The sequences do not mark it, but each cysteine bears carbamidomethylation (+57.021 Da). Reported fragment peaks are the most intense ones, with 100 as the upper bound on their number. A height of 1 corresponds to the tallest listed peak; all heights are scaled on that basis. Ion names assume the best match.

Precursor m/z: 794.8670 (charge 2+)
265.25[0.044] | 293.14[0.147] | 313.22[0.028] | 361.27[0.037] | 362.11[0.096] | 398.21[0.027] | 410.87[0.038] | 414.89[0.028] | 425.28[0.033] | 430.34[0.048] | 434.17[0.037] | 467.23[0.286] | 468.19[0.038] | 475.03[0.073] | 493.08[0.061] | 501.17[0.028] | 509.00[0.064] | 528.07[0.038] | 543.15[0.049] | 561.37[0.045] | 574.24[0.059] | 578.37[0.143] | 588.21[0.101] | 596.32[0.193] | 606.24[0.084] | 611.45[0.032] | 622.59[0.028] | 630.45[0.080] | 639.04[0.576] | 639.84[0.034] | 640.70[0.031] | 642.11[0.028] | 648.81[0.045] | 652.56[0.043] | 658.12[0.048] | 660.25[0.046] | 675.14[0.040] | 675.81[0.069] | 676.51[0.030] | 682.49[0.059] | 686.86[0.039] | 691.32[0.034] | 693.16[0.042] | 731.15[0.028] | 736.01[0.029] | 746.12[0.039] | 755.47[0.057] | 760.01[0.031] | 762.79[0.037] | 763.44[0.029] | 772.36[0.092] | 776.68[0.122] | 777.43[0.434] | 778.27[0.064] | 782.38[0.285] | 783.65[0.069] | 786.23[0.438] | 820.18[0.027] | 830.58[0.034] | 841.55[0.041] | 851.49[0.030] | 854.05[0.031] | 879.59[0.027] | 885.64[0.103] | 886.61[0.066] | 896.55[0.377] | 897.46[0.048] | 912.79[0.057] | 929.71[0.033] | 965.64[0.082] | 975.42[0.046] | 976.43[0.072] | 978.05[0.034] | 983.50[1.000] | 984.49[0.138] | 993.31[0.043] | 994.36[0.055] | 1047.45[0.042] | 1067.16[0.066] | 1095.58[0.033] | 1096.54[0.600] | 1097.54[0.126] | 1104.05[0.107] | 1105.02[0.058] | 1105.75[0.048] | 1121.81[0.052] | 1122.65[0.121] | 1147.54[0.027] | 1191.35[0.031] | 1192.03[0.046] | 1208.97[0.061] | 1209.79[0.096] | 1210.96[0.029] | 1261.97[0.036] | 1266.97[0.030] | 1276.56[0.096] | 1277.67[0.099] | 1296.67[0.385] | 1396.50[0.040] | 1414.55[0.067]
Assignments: 265.25 -> a2, 293.14 -> b2, 362.11 -> b3-H2O, 467.23 -> y3, 468.19 -> y3 M+1, 578.37 -> a5, 588.21 -> b5-H2O, 596.32 -> y4, 606.24 -> b5, 782.38 -> y5, 786.23 -> prec-H2O^2, 896.55 -> y6, 897.46 -> y6 M+1, 975.42 -> b8-H2O, 976.43 -> b8-NH3, 983.50 -> y7, 984.49 -> y7 M+1, 1096.54 -> y8, 1097.54 -> y8 M+1, 1122.65 -> b9, 1209.79 -> y9, 1210.96 -> y9 M+1, 1296.67 -> y10
Likeliest peptide: YESILSNWEYER
Confidence: 99%
Not ruled out: none in contention
Mods: none; Theoretical neutral mass: 1587.7205 Da; Precursor mass error: -0.7 ppm; Matched intensity: 51%; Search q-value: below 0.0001; Observed mass: 1587.719 Da

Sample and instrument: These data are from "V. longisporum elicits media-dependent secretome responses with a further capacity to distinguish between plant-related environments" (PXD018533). The sample under study is from Verticillium longisporum. The sample: strain: Vl43; material: culture supernatant (exoproteome); medium: simulated xylem medium; time: 4 days in test medium after 4 days pre-culture. Protease: trypsin. Precursors were fragmented using CID; instrument: LTQ Orbitrap Velos. Fragments were measured at unit resolution, so match them within 0.5 m/z.